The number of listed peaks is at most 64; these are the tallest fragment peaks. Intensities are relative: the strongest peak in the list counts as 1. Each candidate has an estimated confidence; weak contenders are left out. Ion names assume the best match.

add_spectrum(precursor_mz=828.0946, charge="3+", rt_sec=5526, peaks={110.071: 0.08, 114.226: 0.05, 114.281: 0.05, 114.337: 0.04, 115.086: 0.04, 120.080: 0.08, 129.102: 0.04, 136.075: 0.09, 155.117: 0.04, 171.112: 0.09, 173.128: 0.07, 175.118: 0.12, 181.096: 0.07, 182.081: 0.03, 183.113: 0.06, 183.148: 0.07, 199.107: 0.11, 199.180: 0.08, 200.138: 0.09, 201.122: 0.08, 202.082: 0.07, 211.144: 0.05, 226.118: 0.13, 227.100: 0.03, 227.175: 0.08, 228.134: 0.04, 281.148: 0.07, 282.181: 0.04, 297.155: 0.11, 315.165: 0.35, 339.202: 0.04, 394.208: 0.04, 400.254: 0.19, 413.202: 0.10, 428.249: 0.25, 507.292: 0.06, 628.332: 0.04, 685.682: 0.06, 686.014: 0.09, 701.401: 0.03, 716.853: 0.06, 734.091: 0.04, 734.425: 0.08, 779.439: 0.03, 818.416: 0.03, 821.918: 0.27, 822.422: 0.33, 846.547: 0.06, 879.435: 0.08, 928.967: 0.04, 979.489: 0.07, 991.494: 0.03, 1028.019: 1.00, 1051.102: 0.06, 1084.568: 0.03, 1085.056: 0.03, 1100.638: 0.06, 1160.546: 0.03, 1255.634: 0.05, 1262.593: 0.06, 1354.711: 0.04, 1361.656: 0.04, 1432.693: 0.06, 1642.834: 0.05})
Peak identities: 175.118 [y1 +R]; 779.439 [y6]; 1262.593 [y9 +C[Carbamidomethyl]H[Carbamidomethyl]E]; 1361.656 [y10 +V]; 1432.693 [y11 +A]; 716.853 [y11++]; 1642.834 [y13 +PI]; 821.918 [y13++]; 879.435 [y14++ +D]; 928.967 [y15++ +V]; 979.489 [y16++ +T]; 1028.019 [y17++ +P]; 1084.568 [y18++ +L]; 201.122 [b2 +LS]; 315.165 [b3 +N]; 428.249 [b4 +L]; 183.113 [b2-H2O]; 297.155 [b3-H2O]; 507.292 [b5-H2O]; 173.128 [a2]; 400.254 [a4]; 822.422 [parent-NH3+++]; 171.112 [int(AV)]; 181.096 [int(PT-H2O)]; 183.148 [int(LP-CO)]; 199.107 [int(PT)]; 200.138 [int(NL-CO)]; 202.082 [int(SN)]; 211.144 [int(LP)]; 228.134 [int(NL)]; 282.181 [int(PIA)]; 413.202 [int(PTVD)]; 110.071 [imm. H]; 136.075 [imm. Y]
Hits:
  LSNLPTVDPIAVC[Carbamidomethyl]H[Carbamidomethyl]ELYNTIR (confidence 55%)
  LSNLPTVDPIAVC[Carbamidomethyl]HE[Carbamidomethyl]LYNTIR (confidence 20%)
These differ only in where the modification sits.
Precursor neutral mass: 2481.262 Da

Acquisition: Sample organism: Homo sapiens. Experimental condition: strain: Expi293F; material: purified recombinant PBAF complex bound to acetylated nucleosome; treatment: DSS cross-linking with ADP-BeF3. Proteolysis: trypsin. The peptide ions were fragmented by HCD; the mass spectrometer was Q Exactive.